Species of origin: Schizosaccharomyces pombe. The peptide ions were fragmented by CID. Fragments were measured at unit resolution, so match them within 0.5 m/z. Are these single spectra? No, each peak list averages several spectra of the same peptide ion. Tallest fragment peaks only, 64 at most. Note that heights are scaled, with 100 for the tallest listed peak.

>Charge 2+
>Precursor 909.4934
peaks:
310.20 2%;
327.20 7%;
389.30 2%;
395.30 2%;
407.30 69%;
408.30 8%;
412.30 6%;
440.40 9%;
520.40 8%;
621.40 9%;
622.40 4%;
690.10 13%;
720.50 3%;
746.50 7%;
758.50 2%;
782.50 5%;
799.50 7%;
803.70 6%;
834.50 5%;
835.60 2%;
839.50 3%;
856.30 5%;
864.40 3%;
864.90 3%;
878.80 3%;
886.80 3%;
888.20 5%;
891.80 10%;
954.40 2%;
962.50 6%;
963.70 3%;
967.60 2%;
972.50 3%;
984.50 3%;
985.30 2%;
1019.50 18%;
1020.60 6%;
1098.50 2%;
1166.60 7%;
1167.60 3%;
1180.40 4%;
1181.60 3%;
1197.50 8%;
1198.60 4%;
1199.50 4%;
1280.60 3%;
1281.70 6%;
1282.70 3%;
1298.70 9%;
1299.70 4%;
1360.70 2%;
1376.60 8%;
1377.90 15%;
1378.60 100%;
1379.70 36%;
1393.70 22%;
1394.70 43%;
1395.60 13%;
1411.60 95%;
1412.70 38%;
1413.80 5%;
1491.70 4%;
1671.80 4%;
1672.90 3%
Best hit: VLNLPDFGGANVTIPYK
Confidence: confident
Elemental formula: C85H132N20O24
Calculated mass: 1816.9723 Da
Bonds covered: 12 of 16
Protein's organism: Schizosaccharomyces pombe
Residues whose order the peaks leave open: V1-L2, P5-D6, G9-A10, P15-Y16
Identified fragments: b3 = 327.20; y3-H2O = 389.30; y3 = 407.30; y3 iso1 = 408.30; a4 = 412.30; b4 = 440.40; y4 or b5-NH3 = 520.40; y5 = 621.40; y5 iso1 = 622.40; y13²⁺ = 690.10; y6 = 720.50; y14²⁺ = 746.50; b7-NH3 = 782.50; b7 = 799.50; y15²⁺ = 803.70; y7 = 834.50; y7 iso1 = 835.60; b8-NH3 = 839.50; b8 = 856.30; y9 = 962.50; b10-NH3 = 967.60; b10 = 984.50; y10 = 1019.50; y10 iso1 = 1020.60; b11 = 1098.50; y11 = 1166.60; y11 iso1 = 1167.60; b12 = 1197.50; b12 iso1 = 1198.60; b13-H2O = 1280.60; b13 = 1298.70; b13 iso1 = 1299.70; y13-H2O = 1360.70; y13 = 1378.60; y13 iso1 = 1379.70; b14-H2O = 1393.70; b14-NH3 = 1394.70; b14-NH3 iso1 = 1395.60; b14 = 1411.60; b14 iso1 = 1412.70; b16 = 1671.80; b16 iso1 = 1672.90